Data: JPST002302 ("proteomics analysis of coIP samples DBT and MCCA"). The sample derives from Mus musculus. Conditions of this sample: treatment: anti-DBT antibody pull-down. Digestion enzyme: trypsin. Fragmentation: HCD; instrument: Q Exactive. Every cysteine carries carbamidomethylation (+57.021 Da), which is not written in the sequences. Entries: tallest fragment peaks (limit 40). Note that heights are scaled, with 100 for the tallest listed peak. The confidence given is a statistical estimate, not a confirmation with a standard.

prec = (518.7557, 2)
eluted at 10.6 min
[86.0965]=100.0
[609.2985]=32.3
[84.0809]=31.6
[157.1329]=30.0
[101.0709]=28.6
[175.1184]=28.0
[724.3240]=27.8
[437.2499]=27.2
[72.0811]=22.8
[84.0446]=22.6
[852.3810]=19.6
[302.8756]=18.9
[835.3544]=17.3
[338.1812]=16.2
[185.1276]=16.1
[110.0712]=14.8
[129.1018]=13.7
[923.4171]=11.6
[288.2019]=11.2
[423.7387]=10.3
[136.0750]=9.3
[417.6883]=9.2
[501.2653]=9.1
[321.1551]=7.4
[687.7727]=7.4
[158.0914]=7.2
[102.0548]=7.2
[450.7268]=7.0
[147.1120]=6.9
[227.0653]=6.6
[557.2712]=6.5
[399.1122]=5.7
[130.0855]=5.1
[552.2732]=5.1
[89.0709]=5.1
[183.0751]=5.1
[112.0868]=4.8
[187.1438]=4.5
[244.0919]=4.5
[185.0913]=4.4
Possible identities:
  LAQDGDVYR (prob. 99%)
Theoretical neutral mass: 1035.4985 Da | Explained intensity: 71% | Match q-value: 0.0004 | Protein's organism: Mus musculus
Matched peaks:
[86.0965]=100.0 (L/I immonium)
[609.2985]=32.3 (y5)
[84.0809]=31.6 (unassigned)
[157.1329]=30.0 (a2)
[101.0709]=28.6 (Q immonium)
[175.1184]=28.0 (y1)
[724.3240]=27.8 (y6)
[437.2499]=27.2 (y3)
[72.0811]=22.8 (V immonium)
[84.0446]=22.6 (Q-NH3 immonium)
[852.3810]=19.6 (y7)
[302.8756]=18.9 (unassigned)
[835.3544]=17.3 (y7-NH3)
[338.1812]=16.2 (y2)
[185.1276]=16.1 (b2)
[110.0712]=14.8 (unassigned)
[129.1018]=13.7 (unassigned)
[923.4171]=11.6 (y8)
[288.2019]=11.2 (unassigned)
[423.7387]=10.3 (unassigned)
[136.0750]=9.3 (Y immonium)
[417.6883]=9.2 (y7-H2O^2+)
[501.2653]=9.1 (unassigned)
[321.1551]=7.4 (y2-NH3)
[687.7727]=7.4 (unassigned)
[158.0914]=7.2 (y1-NH3)
[102.0548]=7.2 (unassigned)
[450.7268]=7.0 (unassigned)
[147.1120]=6.9 (unassigned)
[227.0653]=6.6 (unassigned)
[557.2712]=6.5 (unassigned)
[399.1122]=5.7 (unassigned)
[130.0855]=5.1 (unassigned)
[552.2732]=5.1 (y4)
[89.0709]=5.1 (unassigned)
[183.0751]=5.1 (unassigned)
[112.0868]=4.8 (R-NH3 immonium)
[187.1438]=4.5 (unassigned)
[244.0919]=4.5 (internal QD)
[185.0913]=4.4 (unassigned)